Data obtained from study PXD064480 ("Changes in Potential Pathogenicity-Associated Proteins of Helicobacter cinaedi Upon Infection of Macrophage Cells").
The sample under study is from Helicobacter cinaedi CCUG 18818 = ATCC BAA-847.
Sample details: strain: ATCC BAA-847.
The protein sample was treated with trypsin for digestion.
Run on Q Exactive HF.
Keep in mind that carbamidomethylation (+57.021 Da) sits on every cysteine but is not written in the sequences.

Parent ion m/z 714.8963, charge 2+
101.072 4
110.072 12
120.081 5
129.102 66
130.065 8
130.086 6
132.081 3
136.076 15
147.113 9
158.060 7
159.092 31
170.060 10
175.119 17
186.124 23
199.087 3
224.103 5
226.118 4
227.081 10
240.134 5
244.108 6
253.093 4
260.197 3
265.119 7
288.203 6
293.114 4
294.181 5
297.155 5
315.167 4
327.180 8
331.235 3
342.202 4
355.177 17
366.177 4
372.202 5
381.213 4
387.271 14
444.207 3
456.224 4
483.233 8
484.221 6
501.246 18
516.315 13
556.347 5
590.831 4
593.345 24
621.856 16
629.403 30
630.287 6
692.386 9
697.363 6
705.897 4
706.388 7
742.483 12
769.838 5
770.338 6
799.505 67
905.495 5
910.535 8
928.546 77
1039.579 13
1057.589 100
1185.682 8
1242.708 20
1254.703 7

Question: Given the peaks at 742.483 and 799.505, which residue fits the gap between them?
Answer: The two peaks differ by 57.022; this matches glycine (G), residue mass 57.021.

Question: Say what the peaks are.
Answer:
175.119 → y1
288.203 → y2
387.271 → y3
516.315 → y4
629.403 → y5
742.483 → y6
799.505 → y7
928.546 → y8
1057.589 → y9
1185.682 → y10
593.345 → y10(2+)
1242.708 → y11
621.856 → y11(2+)
244.108 → b2
372.202 → b3
501.246 → b4
630.287 → b5
910.535 → y8-H2O
1039.579 → y9-H2O
355.177 → b3-NH3
483.233 → b4-H2O
484.221 → b4-NH3
705.897 → parent-H2O(2+)
706.388 → parent-NH3(2+)
186.124 → int(GK)
297.155 → int(GKE-H2O)
315.167 → int(GKE)
342.202 → int(IEV)
444.207 → int(GKEE)
159.092 → W immonium

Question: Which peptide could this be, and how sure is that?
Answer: WGKEEGIIEVIR (99%)

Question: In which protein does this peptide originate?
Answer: Cytochrome c oxidase subunit III (fixP, A0AAI8QI59), residues 147 to 158.

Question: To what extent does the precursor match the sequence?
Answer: The calculated m/z comes out at 714.8959, for an error of +0.5 ppm.